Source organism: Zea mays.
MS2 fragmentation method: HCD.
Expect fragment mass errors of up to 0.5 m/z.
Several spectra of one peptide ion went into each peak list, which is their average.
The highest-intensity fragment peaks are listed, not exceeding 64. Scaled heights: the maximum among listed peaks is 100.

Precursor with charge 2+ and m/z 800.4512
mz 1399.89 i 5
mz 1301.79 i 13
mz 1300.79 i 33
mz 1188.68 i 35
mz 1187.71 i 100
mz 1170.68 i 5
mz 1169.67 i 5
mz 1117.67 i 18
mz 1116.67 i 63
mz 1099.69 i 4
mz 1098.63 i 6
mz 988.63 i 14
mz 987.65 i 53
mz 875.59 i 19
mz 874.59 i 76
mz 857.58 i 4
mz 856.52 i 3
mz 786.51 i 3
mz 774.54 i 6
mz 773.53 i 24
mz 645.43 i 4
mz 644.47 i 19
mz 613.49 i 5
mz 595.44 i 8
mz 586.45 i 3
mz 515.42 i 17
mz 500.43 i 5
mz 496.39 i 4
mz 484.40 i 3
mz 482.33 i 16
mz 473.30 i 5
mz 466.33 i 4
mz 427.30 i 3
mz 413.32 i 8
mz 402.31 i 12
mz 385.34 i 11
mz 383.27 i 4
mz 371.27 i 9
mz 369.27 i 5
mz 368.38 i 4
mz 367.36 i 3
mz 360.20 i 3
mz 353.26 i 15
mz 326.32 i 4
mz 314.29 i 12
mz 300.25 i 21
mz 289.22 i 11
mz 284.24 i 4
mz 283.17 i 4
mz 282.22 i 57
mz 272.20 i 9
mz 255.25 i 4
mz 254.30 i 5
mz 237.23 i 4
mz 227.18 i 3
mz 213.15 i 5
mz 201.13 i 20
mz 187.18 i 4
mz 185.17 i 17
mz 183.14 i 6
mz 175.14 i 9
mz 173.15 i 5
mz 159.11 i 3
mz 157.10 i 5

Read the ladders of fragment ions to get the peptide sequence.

Precursor m/z 800.4512, charge 2+, neutral mass 1598.888 Da.

y ions read from the C-terminal end; the starting point is water plus a proton (19.018):
y1 175.14: +156.12 = R
y2 289.22: +114.08 = N
y3 402.31: +113.09 = L/I
y4 515.42: +113.11 = L/I
y5 644.47: +129.05 = E
y6 773.53: +129.06 = E
y7 874.59: +101.06 = T
y8 987.65: +113.06 = L/I
y9 1116.67: +129.02 = E
y10 1187.71: +71.04 = A
y11 1300.79: +113.08 = L/I
y12 1399.89: +99.10 = V
Step from the final y ion to the whole peptide (MH+): 200.01 = maybe A + E, or C + P, or L/I + S, or T + V; order not shown

The b-ion series, read from the N-terminus, with a start of 1.007 (one proton):
b2 201.13: +200.12 = maybe A + E, or C + P, or L/I + S, or T + V; order not shown
b3 300.25: +99.12 = V
b4 413.32: +113.07 = L/I
b5 484.40: +71.08 = A
b6 613.49: +129.09 = E

These steps get as far as <200.12>VLAELTEELLNR, leaving the gaps open. Leu and Ile weigh the same, so both are written L.

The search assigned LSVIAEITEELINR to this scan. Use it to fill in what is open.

- LS: calculated 200.116, observed 200.12
The whole peptide comes to 1598.888 Da, against 1598.888 measured.

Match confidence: 99%
Explained peaks: 157.10 is y1-H2O+, 173.15 is a2+, 175.14 is y1+, 183.14 is b2-H2O+, 201.13 is b2+, 272.20 is a3+ or y2-NH3+, 282.22 is b3-H2O+, 289.22 is y2+, 300.25 is b3+, 385.34 is a4+ or y3-NH3+, 402.31 is y3+, 413.32 is b4+, 466.33 is b5-H2O+, 484.40 is b5+, 515.42 is y4+, 595.44 is b6-H2O+, 613.49 is b6+, 644.47 is y5+, 645.43 is y5+ iso1, 773.53 is y6+, 774.54 is y6+ iso1, 856.52 is y7-H2O+, 857.58 is y7-NH3+, 874.59 is y7+, 875.59 is y7+ iso1, 987.65 is y8+, 988.63 is y8+ iso1, 1098.63 is y9-H2O+, 1116.67 is y9+, 1117.67 is y9+ iso1, 1169.67 is y10-H2O+, 1187.71 is y10+, 1188.68 is y10+ iso1, 1300.79 is y11+, 1301.79 is y11+ iso1, 1399.89 is y12+